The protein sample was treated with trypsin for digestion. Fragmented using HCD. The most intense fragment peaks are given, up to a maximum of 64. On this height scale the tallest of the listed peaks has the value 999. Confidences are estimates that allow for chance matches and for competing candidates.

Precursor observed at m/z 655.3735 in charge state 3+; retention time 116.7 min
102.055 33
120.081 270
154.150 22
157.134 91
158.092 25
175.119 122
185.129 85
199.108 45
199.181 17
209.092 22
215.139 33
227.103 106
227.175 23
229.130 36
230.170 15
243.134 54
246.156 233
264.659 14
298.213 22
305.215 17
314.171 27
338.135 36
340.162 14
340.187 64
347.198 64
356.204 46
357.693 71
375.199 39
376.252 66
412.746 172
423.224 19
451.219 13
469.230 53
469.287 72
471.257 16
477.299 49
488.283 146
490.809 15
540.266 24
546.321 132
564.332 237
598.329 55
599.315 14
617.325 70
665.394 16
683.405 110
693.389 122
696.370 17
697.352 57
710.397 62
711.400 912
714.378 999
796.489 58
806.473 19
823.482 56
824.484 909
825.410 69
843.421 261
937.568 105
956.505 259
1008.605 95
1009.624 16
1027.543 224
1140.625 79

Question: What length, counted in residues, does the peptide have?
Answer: The peptide is 15 residues long.

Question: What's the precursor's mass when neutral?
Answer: (m/z − 1.00728) × 3 = 1963.099 Da.

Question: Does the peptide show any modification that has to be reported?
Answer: Yes, list a TMTpro tag on the N-terminus.

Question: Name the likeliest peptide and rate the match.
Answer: {"(tmtpro)-ATSFLLALEPELEAR": "99%"}

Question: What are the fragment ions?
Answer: 175.119: y1; 246.156: y2; 375.199: y3; 488.283: y4; 617.325: y5; 714.378: y6; 357.693: y6^2; 843.421: y7; 956.505: y8; 1027.543: y9; 1140.625: y10; 376.252: b1; 477.299: b2; 564.332: b3; 711.400: b4; 824.484: b5; 937.568: b6; 1008.605: b7; 158.092: y1-NH3; 229.130: y2-NH3; 471.257: y4-NH3; 599.315: y5-H2O; 696.370: y6-H2O; 697.352: y6-NH3; 825.410: y7-H2O; 546.321: b3-H2O; 693.389: b4-H2O; 806.473: b5-H2O; 683.405: a4; 796.489: a5; 157.134: int LA-CO; 185.129: int LA; 199.108: int EP-CO; 199.181: int LL-CO; 209.092: int EP-H2O; 215.139: int LE-CO; 227.103: int EP; 227.175: int LL; 243.134: int LE; 298.213: int LLA; 314.171: int ALE; 340.187: int LEP; 469.230: int LEPE; 540.266: int PELEA; 102.055: E immonium; 120.081: F immonium; 305.215: intact tag

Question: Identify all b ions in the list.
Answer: b1, b2, b3, b4, b5, b6 and b7.